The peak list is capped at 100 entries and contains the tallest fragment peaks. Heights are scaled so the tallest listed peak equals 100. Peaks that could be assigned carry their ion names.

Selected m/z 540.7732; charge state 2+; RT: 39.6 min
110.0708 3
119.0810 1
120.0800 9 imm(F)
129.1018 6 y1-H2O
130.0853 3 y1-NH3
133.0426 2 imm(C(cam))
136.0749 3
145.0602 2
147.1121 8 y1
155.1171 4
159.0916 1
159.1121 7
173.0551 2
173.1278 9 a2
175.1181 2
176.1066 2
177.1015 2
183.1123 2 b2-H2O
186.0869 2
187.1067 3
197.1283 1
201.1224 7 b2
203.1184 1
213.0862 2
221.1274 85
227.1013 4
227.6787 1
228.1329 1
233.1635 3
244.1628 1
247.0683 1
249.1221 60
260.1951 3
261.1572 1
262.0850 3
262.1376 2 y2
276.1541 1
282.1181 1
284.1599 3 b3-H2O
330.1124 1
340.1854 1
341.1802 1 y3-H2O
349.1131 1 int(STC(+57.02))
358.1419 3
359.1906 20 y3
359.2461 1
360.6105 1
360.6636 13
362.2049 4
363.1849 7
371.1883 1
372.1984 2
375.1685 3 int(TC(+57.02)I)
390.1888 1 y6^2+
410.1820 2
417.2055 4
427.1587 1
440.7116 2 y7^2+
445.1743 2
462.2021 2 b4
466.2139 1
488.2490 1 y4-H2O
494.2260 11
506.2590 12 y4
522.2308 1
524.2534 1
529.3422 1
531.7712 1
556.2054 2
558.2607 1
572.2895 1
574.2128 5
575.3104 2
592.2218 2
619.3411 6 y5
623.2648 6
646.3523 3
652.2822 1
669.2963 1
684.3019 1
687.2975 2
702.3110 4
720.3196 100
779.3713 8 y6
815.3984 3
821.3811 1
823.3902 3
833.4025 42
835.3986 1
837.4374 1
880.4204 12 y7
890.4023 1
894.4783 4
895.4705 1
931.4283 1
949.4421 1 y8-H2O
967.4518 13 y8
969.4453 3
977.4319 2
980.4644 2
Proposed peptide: LSTC(+57.02)IFPDK, probability 99%
Modified residues: carbamidomethylation on C4
Molecular formula: C48H77N11O15S
Theoretical neutral mass: 1079.5321 Da
Explained intensity: 22%
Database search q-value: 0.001
From protein: GDP-L-fucose synthase (GFUS, Q13630)
Location: 113-121
Cleavage: one end was not made by the enzyme

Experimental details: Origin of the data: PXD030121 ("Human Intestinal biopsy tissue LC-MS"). Origin (species): Homo sapiens. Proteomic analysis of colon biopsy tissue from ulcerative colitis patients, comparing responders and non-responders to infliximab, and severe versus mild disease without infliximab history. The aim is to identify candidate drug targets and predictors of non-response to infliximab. Biopsy ground in liquid nitrogen, TCA/acetone precipitation, urea solubilisation, reduction/alkylation, trypsin digestion; EASY-nLC 1200 nanoflow LC, Orbitrap Exploris 480, label-free. Recorded for this sample: material: colon biopsy tissue; clinical group: severe ulcerative colitis; treatment: none (no infliximab history). The proteins underwent trypsin digestion. Fragmentation was carried out by HCD, with Orbitrap Exploris 480 as the instrument.